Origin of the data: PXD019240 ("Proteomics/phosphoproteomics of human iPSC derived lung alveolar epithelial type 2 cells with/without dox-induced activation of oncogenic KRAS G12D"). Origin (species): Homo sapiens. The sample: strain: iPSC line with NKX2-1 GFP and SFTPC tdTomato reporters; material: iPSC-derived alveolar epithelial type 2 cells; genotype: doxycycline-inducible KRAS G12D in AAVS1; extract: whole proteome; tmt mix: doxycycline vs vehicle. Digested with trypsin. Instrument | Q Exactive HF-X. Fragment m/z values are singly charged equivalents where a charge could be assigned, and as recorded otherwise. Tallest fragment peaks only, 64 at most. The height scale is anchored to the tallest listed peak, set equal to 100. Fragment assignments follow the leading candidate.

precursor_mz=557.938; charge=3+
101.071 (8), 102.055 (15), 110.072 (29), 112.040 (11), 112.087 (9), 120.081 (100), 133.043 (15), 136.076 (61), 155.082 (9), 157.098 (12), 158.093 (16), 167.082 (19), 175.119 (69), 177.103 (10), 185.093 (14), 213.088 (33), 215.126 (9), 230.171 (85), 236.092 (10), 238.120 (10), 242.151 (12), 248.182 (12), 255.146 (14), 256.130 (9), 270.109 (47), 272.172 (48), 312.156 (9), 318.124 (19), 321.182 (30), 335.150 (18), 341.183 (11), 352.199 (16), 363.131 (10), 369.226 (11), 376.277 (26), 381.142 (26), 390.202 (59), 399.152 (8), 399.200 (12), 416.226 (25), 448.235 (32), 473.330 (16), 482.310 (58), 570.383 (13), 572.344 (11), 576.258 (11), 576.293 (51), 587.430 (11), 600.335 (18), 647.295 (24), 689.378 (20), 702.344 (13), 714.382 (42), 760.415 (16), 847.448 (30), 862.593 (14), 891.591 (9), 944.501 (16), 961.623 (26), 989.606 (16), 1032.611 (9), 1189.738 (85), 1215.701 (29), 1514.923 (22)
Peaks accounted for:
ion	m/z
y1 +R	175.119
y2 +C(+57.02)	335.150
y3 +I	448.235
y4 +Q	576.293
y5 +I	689.378
y6 +A	760.415
y7 +S	847.448
y8 +P	944.501
b4	399.152
y1-NH3	158.093
y2-NH3	318.124
b4-H2O	381.142
a1	102.055
a3	256.130
internal GPD	270.109
internal PDV	312.156
immonium Q	101.071
immonium R-NH3	112.087
immonium C(cam)	133.043
ID: (+42.01)-SGPDVETPSAIQIC(+57.02)R
Estimated probability: 99%
Next best: -
Chemical formula: C69H114N20O26S
Cleavages seen: 9 of 14